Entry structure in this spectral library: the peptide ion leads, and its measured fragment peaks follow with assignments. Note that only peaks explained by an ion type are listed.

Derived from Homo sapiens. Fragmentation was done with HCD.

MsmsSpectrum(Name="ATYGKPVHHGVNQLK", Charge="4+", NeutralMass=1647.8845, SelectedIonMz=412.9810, productMz=[110.072, 129.103, 130.087, 136.077, 145.098, 147.114, 155.082, 173.093, 186.125, 243.111, 260.199, 275.127, 334.190, 349.188, 398.230, 466.760, 471.249, 492.944, 502.303, 516.295, 526.628, 556.312, 564.821, 628.871, 657.380, 658.391, 795.450, 932.513], I=[36, 100, 12, 58, 33, 17, 6, 19, 34, 7, 10, 6, 13, 6, 41, 25, 6, 35, 12, 5, 10, 10, 81, 7, 43, 54, 29, 9], assignment=["imm(H)", "y1-H2O", "y1-NH3", "imm(Y)", "a2", "y1", "b2-H2O", "b2", "internal-GK", "internal-NQ", "y2", "internal-HH", "internal-PVH", "internal-YGK", "y7 2+", "y8 2+", "internal-PVHH", "y13 3+", "y4", "y9 2+", "y14 3+", "y10-NH3 2+", "y10 2+", "y11 2+", "y12 2+", "y6", "y7", "y8"])
Posterior probability: 99%